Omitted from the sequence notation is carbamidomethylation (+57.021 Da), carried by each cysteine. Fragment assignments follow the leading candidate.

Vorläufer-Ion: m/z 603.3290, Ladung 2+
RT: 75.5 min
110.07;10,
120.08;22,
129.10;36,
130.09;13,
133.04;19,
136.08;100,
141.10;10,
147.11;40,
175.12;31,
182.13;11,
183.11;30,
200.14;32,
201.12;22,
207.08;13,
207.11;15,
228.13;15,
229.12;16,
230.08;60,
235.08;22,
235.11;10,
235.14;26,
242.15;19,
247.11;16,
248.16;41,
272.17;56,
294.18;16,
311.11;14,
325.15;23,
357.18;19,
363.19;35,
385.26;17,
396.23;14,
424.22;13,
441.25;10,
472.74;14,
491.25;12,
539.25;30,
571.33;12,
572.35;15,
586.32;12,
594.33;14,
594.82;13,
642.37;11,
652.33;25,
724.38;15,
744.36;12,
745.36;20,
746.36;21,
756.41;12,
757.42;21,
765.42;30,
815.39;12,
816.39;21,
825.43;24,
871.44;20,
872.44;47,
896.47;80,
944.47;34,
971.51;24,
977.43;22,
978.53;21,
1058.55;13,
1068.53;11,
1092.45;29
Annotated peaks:
129.10,y1-H2O
130.09,y1-NH3
136.08,Y immonium
147.11,y1
200.14,a2
228.13,b2
325.15,b3-NH3
424.22,b4-NH3
441.25,b4
539.25,y5
594.33,precursor-H2O²⁺
594.82,precursor-NH3²⁺
652.33,y6
765.42,y7
978.53,y9
Best hit: QVNVLIGGYDK [high, 99%]
Formula: C54H88N14O17
Calculated monoisotopic mass: 1204.6452 Da
Precursor error: -1.4 ppm
Intensity explained: 28%
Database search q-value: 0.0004
Measured neutral mass: 1204.643 Da
Cleavage: one end was not made by the enzyme
Order not fixed by the main ion series: Q1-V2, N3-V4, G7-D10

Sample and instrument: Enzymatic digestion was performed using trypsin. Fragmentation method: HCD.